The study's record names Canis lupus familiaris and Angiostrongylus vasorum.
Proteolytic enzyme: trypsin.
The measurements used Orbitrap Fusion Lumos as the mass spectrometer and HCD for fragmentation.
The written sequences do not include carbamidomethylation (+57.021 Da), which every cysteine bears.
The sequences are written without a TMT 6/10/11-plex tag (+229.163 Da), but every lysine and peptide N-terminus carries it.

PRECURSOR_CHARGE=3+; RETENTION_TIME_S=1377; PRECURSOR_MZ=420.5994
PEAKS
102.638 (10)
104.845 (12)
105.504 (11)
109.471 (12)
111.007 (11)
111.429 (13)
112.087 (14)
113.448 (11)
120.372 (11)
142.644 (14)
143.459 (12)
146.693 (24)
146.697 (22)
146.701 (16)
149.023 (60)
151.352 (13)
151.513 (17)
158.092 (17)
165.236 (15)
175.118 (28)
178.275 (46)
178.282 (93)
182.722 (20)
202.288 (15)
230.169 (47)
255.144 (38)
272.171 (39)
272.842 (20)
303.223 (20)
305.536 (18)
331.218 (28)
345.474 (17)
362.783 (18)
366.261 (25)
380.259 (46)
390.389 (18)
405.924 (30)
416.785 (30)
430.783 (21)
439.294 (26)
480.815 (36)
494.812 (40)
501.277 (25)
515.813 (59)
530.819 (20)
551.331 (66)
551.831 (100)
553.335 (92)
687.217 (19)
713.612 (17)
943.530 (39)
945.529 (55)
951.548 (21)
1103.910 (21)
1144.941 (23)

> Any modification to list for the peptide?
No reportable modification.

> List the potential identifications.
TAKTQPR - 0.98

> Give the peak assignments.
112.09  Imm-R-NH3
158.09  y1-NH3
175.12  y1
230.17  tag ion
255.14  y2-NH3
272.17  y2
303.22  a1
331.22  b1
380.26  b3++
430.78  b4++
494.81  b5++
501.28  y4

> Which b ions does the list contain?
b1, b3, b4 and b5.

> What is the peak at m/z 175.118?
Peak at m/z 175.118, assigned y1: the last residue (R), charge 1+.